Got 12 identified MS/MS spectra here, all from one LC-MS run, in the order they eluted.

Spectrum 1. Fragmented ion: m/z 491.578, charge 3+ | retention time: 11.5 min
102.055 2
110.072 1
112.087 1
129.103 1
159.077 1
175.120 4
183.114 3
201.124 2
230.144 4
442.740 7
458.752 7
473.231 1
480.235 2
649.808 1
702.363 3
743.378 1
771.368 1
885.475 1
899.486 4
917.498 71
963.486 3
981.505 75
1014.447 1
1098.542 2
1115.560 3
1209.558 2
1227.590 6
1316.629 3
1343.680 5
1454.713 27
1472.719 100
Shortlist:
1) EVERQENEQRR, probability 90%
Calculated monoisotopic mass: 1471.7128 Da
Taxon: Homo sapiens
Stretches of unproven order: V2-E3, Q5-E6, N7-E8, Q9-R10
Annotation: 102.055: a1, 112.087: immonium R-NH3, 175.120: y1, 201.124: a2, 230.144: y3²⁺, 480.235: y7²⁺, 649.808: b10²⁺, 702.363: y5, 771.368: b6, 1014.447: b8, 1098.542: y8-NH3, 1115.560: y8, 1227.590: y9-NH3, 1343.680: y10, 1472.719: p

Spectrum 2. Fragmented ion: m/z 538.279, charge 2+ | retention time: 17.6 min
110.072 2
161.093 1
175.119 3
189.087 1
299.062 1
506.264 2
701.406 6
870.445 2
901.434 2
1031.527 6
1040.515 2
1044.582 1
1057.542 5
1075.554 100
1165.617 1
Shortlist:
1) TSADREIQR, probability 90%
Calculated monoisotopic mass: 1074.5418 Da
Taxon: Homo sapiens
Stretches of unproven order: T1-S2, A3-D4, R5-Q8
Annotation: 161.093: a2, 175.119: y1, 189.087: b2, 701.406: y5, 870.445: y7-NH3, 901.434: b8, 1075.554: p

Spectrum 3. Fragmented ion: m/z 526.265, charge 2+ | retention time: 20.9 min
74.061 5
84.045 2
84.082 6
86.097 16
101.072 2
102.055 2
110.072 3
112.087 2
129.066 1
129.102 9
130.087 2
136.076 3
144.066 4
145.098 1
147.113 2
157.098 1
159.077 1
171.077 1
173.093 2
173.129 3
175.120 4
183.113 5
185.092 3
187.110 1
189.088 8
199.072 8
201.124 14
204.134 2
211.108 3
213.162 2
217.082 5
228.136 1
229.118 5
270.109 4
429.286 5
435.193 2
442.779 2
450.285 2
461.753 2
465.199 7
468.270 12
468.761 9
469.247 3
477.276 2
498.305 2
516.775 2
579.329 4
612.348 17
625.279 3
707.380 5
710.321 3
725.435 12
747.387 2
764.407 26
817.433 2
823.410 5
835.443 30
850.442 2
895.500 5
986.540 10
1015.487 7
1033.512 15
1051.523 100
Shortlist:
1) DTAGQERFK, probability 99%
Calculated monoisotopic mass: 1050.5094 Da
Stretches of unproven order: D1-T2, R7-F8
Annotation: 74.061: immonium T, 84.045: immonium E-H2O, 84.082: immonium K-NH3, 101.072: immonium Q, 102.055: immonium E, 112.087: immonium R-NH3, 129.102: y1-H2O, 130.087: y1-NH3, 147.113: y1, 189.088: a2, 199.072: b2-H2O, 217.082: b2, 270.109: b3-H2O, 450.285: y3, 579.329: y4, 707.380: y5, 747.387: y6-NH3, 764.407: y6, 817.433: y7-H2O, 835.443: y7, 1051.523: p

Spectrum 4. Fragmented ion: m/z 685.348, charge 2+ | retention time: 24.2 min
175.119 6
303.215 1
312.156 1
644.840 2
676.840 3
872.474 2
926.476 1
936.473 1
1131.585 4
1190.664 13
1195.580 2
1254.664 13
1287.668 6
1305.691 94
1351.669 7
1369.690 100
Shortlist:
1) DTISPYSRM[Oxidation]KR, probability 90%
Calculated monoisotopic mass: 1368.6820 Da
Taxon: Homo sapiens
Stretches of unproven order: T2-M9
Annotation: 175.119: y1, 303.215: y2, 312.156: b3-H2O, 676.840: p-NH3²⁺, 936.473: y7-NH3, 1131.585: b10-CH4SO, 1190.664: y10-CH4SO, 1195.580: b10, 1254.664: y10, 1369.690: p

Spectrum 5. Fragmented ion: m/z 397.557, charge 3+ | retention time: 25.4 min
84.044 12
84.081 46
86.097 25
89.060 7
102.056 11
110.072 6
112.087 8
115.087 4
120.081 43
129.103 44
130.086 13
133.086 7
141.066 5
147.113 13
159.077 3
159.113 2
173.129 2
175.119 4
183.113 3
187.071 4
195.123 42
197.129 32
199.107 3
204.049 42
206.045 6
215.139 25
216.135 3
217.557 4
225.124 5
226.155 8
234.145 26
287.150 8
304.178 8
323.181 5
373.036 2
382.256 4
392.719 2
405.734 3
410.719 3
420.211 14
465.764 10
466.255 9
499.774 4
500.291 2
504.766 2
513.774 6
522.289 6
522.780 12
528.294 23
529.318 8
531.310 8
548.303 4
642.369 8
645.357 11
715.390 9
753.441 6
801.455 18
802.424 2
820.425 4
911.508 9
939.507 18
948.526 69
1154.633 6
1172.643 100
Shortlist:
1) ELFRPKGESK, probability 99%
Calculated monoisotopic mass: 1189.6455 Da
Taxon: Homo sapiens
Stretches of unproven order: G7-E8
Annotation: 84.044: immonium E-H2O, 84.081: immonium K-NH3, 86.097: immonium L/I, 102.056: a1, 112.087: immonium R-NH3, 120.081: immonium F, 129.103: y1-H2O, 130.086: y1-NH3, 147.113: y1, 159.077: GE-CO internal, 187.071: GE internal, 215.139: a2, 216.135: y2-H2O, 225.124: b2-H2O, 226.155: PK internal, 234.145: y2, 304.178: FR internal, 323.181: y6²⁺, 382.256: RPK internal, 392.719: y7-NH3²⁺, 405.734: b7-H2O²⁺, 420.211: y4, 465.764: y8-H2O²⁺, 466.255: y8-NH3²⁺, 513.774: b9-H2O²⁺, 522.780: b9²⁺, 528.294: b4-H2O, 531.310: y9²⁺, 548.303: y5, 645.357: y6, 753.441: b6-H2O, 801.455: y7, 939.507: b8-H2O, 948.526: y8

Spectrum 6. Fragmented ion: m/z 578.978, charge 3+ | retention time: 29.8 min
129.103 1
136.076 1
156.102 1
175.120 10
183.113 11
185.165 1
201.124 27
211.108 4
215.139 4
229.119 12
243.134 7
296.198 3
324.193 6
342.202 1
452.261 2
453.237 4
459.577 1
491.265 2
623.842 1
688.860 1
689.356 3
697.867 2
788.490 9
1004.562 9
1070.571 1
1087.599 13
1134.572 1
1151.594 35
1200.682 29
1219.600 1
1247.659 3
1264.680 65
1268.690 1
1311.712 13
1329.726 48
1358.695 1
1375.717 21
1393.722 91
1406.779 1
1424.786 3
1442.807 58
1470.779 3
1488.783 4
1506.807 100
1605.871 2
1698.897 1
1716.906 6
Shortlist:
1) EVIEIM[Oxidation]TDRGSGKKR, probability 99%
Calculated monoisotopic mass: 1733.9094 Da
Stretches of unproven order: R9-K14
Annotation: 175.120: y1, 201.124: a2, 211.108: b2-H2O, 215.139: IE-CO internal, 229.119: b2, 243.134: IE internal, 324.193: b3-H2O, 342.202: b3, 452.261: y8²⁺, 453.237: b4-H2O, 623.842: y11-H2O²⁺, 788.490: y7, 1004.562: y9, 1087.599: y10-CH4SO, 1134.572: y10-NH3, 1151.594: y10, 1200.682: y11-CH4SO, 1247.659: y11-NH3, 1264.680: y11, 1329.726: y12-CH4SO, 1375.717: y12-H2O, 1393.722: y12, 1442.807: y13-CH4SO, 1488.783: y13-H2O, 1506.807: y13, 1605.871: y14

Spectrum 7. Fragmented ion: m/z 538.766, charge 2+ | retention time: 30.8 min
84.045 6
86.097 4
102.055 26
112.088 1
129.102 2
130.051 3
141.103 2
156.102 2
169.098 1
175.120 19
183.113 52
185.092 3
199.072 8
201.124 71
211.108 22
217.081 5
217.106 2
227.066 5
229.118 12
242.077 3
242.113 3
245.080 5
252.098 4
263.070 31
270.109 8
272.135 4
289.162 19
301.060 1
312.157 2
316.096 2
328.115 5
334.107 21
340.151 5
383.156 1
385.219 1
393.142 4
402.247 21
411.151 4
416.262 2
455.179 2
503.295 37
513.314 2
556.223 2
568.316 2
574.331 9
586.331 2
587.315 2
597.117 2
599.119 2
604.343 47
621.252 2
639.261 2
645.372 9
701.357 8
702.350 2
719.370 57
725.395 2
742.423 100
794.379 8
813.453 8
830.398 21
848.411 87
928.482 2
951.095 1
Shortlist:
1) EVEDTTLNR, probability 99%
Calculated monoisotopic mass: 1075.5146 Da
Taxon: Homo sapiens
Stretches of unproven order: E1-V2
Annotation: 84.045: immonium E-H2O, 86.097: immonium L/I, 102.055: a1, 112.088: immonium R-NH3, 175.120: y1, 199.072: DT-H2O internal, 201.124: a2, 211.108: b2-H2O, 217.081: DT internal, 227.066: ED-H2O internal, 229.118: b2, 245.080: ED internal, 272.135: y2-NH3, 289.162: y2, 340.151: b3-H2O, 385.219: y3-NH3, 402.247: y3, 455.179: b4-H2O, 503.295: y4, 556.223: b5-H2O, 586.331: y5-H2O, 587.315: y5-NH3, 604.343: y5, 701.357: y6-H2O, 702.350: y6-NH3, 719.370: y6, 830.398: y7-H2O, 848.411: y7

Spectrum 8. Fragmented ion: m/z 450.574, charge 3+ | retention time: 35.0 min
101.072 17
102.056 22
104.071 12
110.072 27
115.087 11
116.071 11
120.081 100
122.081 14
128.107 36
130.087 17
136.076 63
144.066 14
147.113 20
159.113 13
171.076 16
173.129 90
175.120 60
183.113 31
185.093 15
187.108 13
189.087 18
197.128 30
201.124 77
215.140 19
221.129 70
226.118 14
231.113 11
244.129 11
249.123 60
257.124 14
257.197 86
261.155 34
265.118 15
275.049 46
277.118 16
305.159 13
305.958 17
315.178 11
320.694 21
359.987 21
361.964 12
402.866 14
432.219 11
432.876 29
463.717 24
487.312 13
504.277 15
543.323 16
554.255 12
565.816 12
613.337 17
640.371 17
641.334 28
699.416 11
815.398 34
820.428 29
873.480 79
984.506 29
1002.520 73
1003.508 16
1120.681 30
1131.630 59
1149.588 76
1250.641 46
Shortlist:
1) VTFEDQQKINK, probability 99%
Calculated monoisotopic mass: 1348.6987 Da
Taxon: Homo sapiens
Stretches of unproven order: D5-I9
Annotation: 101.072: immonium Q, 102.056: immonium E, 120.081: immonium F, 130.087: y1-NH3, 147.113: y1, 173.129: a2, 183.113: b2-H2O, 201.124: b2, 244.129: y2-NH3, 261.155: y2, 873.480: y7, 984.506: y8-H2O, 1002.520: y8, 1149.588: y9, 1250.641: y10

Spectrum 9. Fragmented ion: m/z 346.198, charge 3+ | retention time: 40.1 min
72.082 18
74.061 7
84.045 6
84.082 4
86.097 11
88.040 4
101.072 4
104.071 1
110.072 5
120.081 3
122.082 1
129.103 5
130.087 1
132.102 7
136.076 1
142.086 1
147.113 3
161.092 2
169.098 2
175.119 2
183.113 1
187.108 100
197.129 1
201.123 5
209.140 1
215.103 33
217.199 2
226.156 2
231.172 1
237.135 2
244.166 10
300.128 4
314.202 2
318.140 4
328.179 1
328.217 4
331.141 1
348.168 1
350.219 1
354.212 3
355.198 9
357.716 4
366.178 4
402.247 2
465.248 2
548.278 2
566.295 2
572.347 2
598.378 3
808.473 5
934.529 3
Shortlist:
1) DIHVTVQPK, probability 99%
Calculated monoisotopic mass: 1035.5713 Da
Taxon: Homo sapiens
Stretches of unproven order: D1-I2, V6-Q7
Annotation: 72.082: immonium V, 74.061: y1²⁺, 84.045: immonium Q-NH3, 84.082: immonium K-NH3, 86.097: immonium L/I, 88.040: a1, 101.072: immonium Q, 110.072: immonium H, 129.103: y1-H2O, 130.087: y1-NH3, 147.113: y1, 201.123: a2, 226.156: y2-H2O, 244.166: y2, 348.168: b3-H2O, 350.219: IHV internal, 354.212: y3-H2O, 355.198: y3-NH3, 366.178: b3, 465.248: b4, 548.278: b5-H2O, 566.295: b5, 572.347: y5, 808.473: y7

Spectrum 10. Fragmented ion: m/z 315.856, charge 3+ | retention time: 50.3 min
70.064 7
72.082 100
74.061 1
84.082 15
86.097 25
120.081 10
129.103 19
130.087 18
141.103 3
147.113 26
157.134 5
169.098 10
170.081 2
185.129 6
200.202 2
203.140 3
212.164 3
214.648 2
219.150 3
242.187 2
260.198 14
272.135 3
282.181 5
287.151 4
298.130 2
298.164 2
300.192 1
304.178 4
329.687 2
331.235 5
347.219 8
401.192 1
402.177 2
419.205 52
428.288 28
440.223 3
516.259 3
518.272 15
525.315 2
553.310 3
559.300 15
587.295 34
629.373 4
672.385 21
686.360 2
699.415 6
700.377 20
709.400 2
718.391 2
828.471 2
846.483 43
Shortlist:
1) VFRDPALK, probability 99%
Calculated monoisotopic mass: 944.5444 Da
Taxon: Homo sapiens
Stretches of unproven order: R3-D4
Annotation: 70.064: immonium P, 72.082: immonium V, 74.061: y1²⁺, 84.082: immonium K-NH3, 86.097: immonium L/I, 120.081: immonium F, 129.103: y1-H2O, 130.087: y1-NH3, 141.103: PA-CO internal, 147.113: y1, 157.134: AL-CO internal, 169.098: PA internal, 185.129: AL internal, 214.648: y4²⁺, 219.150: a2, 242.187: y2-H2O, 260.198: y2, 272.135: RD internal, 282.181: PAL internal, 304.178: FR internal, 331.235: y3, 419.205: FRD internal, 428.288: y4, 440.223: RDPA internal, 516.259: FRDP internal, 518.272: b4, 686.360: b6, 699.415: y6, 828.471: y7-H2O, 846.483: y7

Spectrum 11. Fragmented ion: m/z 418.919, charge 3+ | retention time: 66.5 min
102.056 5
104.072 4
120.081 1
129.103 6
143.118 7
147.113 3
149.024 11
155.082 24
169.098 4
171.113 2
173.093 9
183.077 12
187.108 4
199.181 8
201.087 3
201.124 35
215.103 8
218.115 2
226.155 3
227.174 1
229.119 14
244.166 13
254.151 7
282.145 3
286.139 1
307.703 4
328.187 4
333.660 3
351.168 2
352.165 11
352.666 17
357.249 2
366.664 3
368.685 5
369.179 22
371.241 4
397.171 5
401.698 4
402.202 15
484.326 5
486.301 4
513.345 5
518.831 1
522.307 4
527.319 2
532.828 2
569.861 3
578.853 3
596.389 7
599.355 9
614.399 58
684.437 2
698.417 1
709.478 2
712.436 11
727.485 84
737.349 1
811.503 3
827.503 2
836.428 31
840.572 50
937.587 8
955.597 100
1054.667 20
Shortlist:
1) EAVDLITRLPK, probability 99%
Calculated monoisotopic mass: 1253.7343 Da
Taxon: Homo sapiens
Stretches of unproven order: E1-A2
Annotation: 102.056: a1, 129.103: y1-H2O, 143.118: AV-CO internal, 147.113: y1, 171.113: AV internal, 173.093: a2, 183.077: b2-H2O, 187.108: VD-CO internal, 199.181: LI-CO internal, 201.087: b2, 201.124: DL-CO internal, 215.103: VD internal, 226.155: y2-H2O, 227.174: LI internal, 229.119: DL internal, 244.166: y2, 282.145: b3-H2O, 286.139: AVD internal, 307.703: y5²⁺, 328.187: VDL internal, 357.249: y3, 371.241: ITR internal, 397.171: b4-H2O, 484.326: LITR internal, 513.345: y4, 518.831: y9-H2O²⁺, 596.389: y5-H2O, 614.399: y5, 709.478: y6-H2O, 727.485: y6, 840.572: y7, 937.587: y8-H2O, 955.597: y8, 1054.667: y9

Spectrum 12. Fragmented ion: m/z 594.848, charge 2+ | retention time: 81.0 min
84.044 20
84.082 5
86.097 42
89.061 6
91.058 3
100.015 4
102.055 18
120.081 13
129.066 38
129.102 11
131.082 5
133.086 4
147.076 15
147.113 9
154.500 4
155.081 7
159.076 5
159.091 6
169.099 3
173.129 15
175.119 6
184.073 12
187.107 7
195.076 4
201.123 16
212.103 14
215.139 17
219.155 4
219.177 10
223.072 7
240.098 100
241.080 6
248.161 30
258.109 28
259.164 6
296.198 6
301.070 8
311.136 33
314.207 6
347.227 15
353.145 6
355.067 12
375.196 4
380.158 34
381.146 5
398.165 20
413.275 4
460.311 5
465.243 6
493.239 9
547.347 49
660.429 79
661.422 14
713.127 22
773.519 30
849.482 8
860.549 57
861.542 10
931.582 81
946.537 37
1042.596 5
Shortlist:
1) EQASILSLVTK, probability 99%
Calculated monoisotopic mass: 1187.6762 Da
Taxon: Homo sapiens
Stretches of unproven order: E1-Q2
Annotation: 84.044: immonium E-H2O, 84.082: immonium K-NH3, 86.097: immonium L/I, 102.055: a1, 129.102: y1-H2O, 131.082: AS-CO internal, 147.113: y1, 159.076: AS internal, 173.129: SI-CO internal, 201.123: SI internal, 240.098: b2-H2O, 241.080: b2-NH3, 248.161: y2, 258.109: b2, 296.198: SIL-H2O internal, 311.136: b3-H2O, 314.207: SIL internal, 347.227: y3, 398.165: b4-H2O, 413.275: LSLV internal, 460.311: y4, 547.347: y5, 660.429: y6, 773.519: y7, 860.549: y8, 931.582: y9, 1042.596: b10

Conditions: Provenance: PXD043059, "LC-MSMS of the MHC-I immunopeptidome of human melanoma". Material from Homo sapiens was analysed. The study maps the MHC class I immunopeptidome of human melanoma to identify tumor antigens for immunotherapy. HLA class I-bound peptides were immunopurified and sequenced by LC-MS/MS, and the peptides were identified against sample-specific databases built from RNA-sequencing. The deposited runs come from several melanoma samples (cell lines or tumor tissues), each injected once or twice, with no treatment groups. Enzyme: none (no digestion step). For these measurements the instrument was orbitrap.